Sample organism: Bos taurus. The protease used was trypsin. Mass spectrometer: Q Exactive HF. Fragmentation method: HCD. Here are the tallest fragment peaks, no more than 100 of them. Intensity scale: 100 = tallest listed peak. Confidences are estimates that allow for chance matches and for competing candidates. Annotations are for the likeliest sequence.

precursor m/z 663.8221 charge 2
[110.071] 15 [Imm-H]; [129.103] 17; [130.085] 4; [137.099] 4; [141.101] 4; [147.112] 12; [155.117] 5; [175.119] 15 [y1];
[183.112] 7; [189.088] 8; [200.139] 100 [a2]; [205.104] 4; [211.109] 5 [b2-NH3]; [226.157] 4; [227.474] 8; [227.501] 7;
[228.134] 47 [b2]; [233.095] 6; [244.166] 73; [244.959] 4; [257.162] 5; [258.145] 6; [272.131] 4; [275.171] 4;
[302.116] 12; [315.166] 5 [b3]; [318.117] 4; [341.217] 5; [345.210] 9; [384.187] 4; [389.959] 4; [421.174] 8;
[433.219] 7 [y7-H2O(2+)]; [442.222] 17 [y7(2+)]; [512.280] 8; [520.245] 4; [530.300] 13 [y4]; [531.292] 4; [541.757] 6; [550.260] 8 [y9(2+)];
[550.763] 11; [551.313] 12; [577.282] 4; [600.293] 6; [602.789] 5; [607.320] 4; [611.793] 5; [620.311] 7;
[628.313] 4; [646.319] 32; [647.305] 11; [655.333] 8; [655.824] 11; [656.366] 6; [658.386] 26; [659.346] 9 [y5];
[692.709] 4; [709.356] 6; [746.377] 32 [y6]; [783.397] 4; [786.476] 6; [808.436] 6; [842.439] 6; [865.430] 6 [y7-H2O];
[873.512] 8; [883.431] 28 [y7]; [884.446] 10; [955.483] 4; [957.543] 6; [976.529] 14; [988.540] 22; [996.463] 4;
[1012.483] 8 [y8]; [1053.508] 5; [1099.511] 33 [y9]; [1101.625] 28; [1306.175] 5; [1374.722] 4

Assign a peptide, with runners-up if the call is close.
NLSEHSEQNLR
Confidence: firm

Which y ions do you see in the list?
y1, y4, y5, y6, y7, y8 and y9.

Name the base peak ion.
The signal at m/z 200.139 corresponds to a2, namely the first 2 residues (NL), charge 1+, minus CO.

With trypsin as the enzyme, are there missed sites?
Zero missed sites.